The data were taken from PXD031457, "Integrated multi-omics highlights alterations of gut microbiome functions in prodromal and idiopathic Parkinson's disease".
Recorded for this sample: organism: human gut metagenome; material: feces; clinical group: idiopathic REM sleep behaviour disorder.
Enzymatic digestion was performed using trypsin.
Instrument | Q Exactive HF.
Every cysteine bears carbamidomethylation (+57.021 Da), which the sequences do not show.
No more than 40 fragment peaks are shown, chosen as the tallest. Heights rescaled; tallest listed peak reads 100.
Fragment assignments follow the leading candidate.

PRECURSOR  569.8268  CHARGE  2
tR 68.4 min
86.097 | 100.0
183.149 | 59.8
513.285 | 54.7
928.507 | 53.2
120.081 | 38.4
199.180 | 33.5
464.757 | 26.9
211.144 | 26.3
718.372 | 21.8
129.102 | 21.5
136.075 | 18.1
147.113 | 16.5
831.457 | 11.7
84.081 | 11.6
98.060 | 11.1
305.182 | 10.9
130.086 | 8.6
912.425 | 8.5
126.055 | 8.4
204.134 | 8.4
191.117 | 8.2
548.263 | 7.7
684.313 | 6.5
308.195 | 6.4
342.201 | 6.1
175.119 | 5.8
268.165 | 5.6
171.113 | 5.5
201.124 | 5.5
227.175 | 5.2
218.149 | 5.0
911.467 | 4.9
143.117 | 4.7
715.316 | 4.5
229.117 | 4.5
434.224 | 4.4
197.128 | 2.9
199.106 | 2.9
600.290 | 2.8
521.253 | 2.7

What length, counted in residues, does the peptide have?
11 amino acid residues.

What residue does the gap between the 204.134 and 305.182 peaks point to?
The observed gap, 101.048, agrees with the residue mass of threonine (T), 101.048.

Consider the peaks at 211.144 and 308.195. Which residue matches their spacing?
The gap amounts to 97.051; the matching residue is proline (P) at residue mass 97.053.

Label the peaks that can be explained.
84.081 immonium K-NH3
86.097 immonium L/I
129.102 y1-H2O
130.086 y1-NH3
143.117 LG-CO internal
147.113 y1
171.113 LG internal
183.149 a2
204.134 y2
211.144 b2
268.165 PLG internal
305.182 y3
308.195 b3
434.224 y4
464.757 y9^2+
513.285 y10^2+
548.263 y5
718.372 y7
831.457 y8
928.507 y9

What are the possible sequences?
* LPPLGLNETGK [99%]

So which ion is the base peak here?
The signal at m/z 86.097 corresponds to immonium L/I, namely the immonium ion of leucine or isoleucine.